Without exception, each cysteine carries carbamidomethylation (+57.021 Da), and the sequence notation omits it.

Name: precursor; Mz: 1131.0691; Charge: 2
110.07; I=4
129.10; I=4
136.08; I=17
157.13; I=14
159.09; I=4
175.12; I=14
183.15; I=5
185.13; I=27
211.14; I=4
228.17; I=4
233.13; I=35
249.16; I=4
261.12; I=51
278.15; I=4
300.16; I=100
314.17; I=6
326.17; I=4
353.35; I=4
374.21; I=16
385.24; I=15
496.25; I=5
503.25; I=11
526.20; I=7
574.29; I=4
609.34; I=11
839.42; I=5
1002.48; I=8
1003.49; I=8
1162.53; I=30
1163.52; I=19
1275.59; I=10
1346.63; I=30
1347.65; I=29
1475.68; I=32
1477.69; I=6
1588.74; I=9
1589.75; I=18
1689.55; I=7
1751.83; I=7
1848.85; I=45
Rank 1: LADLPYIEALCYTELGYTR
Match probability: 0.99
Modifications: only the fixed ones
Theoretical neutral mass: 2260.1086 Da
Error: +6.7 ppm
Share of listed intensity explained: 78%
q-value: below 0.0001
Neutral mass: 2260.124 Da
Peak identities: imm. Y 136.08; a2 157.13; y1 175.12; internal-LP-CO 183.15; b2 185.13; internal-LP 211.14; internal-PY-CO 233.13; internal-PY 261.12; b3 300.16; internal-IEA 314.17; internal-DLP 326.17; internal-LPY 374.21; y4 496.25; internal-PYIE 503.25; y5 609.34; y7 839.42; y8 1002.48; y9 1162.53; y10 1275.59; y11 1346.63; y12 1475.68; y13 1588.74; y14 1751.83; y15 1848.85

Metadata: Conditions of this sample: material: cell pellet. The proteins had been digested by trypsin. Note that the instrument was Q Exactive.